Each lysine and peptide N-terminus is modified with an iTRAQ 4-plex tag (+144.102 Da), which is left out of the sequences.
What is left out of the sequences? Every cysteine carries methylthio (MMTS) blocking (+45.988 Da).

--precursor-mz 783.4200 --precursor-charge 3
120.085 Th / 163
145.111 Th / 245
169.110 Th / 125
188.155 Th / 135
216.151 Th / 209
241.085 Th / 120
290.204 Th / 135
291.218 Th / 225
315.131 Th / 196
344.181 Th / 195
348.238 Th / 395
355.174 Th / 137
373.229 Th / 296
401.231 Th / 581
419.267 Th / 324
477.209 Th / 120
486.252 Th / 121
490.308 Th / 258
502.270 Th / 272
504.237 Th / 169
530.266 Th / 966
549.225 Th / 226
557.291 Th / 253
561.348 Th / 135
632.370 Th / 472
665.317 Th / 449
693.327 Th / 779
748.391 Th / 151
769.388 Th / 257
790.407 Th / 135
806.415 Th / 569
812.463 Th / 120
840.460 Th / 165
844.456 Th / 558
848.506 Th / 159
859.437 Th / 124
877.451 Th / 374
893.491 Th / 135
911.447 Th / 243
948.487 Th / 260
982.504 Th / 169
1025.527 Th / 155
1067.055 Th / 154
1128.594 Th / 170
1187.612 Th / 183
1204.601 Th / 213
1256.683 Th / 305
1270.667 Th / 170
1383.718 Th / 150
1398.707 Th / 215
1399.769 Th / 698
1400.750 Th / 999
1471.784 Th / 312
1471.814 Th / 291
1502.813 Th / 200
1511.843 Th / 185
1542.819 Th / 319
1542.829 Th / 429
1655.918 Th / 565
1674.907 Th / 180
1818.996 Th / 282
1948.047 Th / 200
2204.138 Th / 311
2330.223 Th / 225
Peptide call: AGQEYLAAPVFGRPDAAAAGK
Posterior probability: 99%
Modified residues: only the fixed ones | Formula: C100[13C]6H166N28[15N]2O30 | Explained intensity: 53% | Cleavages seen: 13 of 20
Labelled peaks:
| m/z | ion |
|---|---|
| 188.155 | a1 |
| 291.218 | y1 |
| 315.131 | int(GQE) |
| 348.238 | y2 |
| 373.229 | a3 |
| 401.231 | b3 |
| 419.267 | y3 |
| 490.308 | y4 |
| 502.270 | a4 |
| 530.266 | b4 |
| 561.348 | y5 |
| 693.327 | b5 |
| 806.415 | b6 |
| 844.456 | y8 |
| 859.437 | b7-18 |
| 877.451 | b7 |
| 948.487 | b8 |
| 1067.055 | y20^2+ |
| 1187.612 | y11-17 |
| 1400.750 | y13 |
| 1471.814 | y14 |
| 1542.829 | y15 |
| 1655.918 | y16 |
| 1818.996 | y17 |
| 1948.047 | y18 |

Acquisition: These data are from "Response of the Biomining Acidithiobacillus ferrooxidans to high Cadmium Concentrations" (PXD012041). Sample from Acidithiobacillus ferrooxidans ATCC 53993. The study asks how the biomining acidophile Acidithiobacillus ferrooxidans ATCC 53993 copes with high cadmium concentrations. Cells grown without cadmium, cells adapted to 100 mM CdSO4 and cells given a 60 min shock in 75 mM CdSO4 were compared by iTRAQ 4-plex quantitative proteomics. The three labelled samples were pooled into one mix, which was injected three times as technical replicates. Digestion of the proteins employed trypsin. Acquisition was done on TripleTOF 5600.